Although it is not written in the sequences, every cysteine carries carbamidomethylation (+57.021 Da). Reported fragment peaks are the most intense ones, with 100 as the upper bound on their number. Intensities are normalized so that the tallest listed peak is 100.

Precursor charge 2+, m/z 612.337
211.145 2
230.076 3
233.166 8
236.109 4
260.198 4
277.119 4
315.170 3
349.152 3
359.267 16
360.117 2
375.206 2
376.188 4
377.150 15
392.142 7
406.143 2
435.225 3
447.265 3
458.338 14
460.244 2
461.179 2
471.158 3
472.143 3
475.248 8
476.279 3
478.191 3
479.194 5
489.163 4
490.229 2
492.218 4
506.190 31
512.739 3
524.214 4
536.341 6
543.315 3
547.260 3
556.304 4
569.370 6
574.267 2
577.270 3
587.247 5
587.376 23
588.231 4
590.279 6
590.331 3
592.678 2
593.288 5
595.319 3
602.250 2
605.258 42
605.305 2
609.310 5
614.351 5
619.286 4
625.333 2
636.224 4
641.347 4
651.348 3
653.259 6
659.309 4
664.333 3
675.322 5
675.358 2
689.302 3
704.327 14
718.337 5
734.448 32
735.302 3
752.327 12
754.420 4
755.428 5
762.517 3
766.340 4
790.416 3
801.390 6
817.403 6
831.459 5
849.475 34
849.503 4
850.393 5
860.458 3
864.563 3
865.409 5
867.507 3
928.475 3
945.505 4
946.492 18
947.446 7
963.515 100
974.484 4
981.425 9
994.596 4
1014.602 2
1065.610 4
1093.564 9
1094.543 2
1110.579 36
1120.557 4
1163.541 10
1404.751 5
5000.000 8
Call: IFNDFEVVLK [99%]
Elemental formula: C59H90N12O16
Theoretical neutral mass: 1222.6598 Da
Explained intensity: 51%
Bond coverage: 8 of 9
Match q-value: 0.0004
Precursor neutral mass: 1222.659 Da
Explained peaks: 260.198 y2, 359.267 y3, 458.338 y4, 587.376 y5, 734.448 y6, 849.475 y7, 963.515 y8, 1110.579 y9, 375.206 b3, 490.229 b4, 766.340 b6, 865.409 b7, 569.370 y5-18, 831.459 y7-18, 945.505 y8-18, 946.492 y8-17, 1093.564 y9-17, 619.286 b5-18, 947.446 b8-17, 233.166 a2, 230.076 int. ND, 277.119 int. FE, 376.188 int. FEV, 506.190 int. NDFE, 524.214 int. FNDF

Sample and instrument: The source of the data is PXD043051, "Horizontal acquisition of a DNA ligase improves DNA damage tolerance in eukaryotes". Derived from Adineta vaga. Sample details: material: whole animal soluble protein extract. Proteins were cut into peptides with trypsin. Spectra from timsTOF Pro.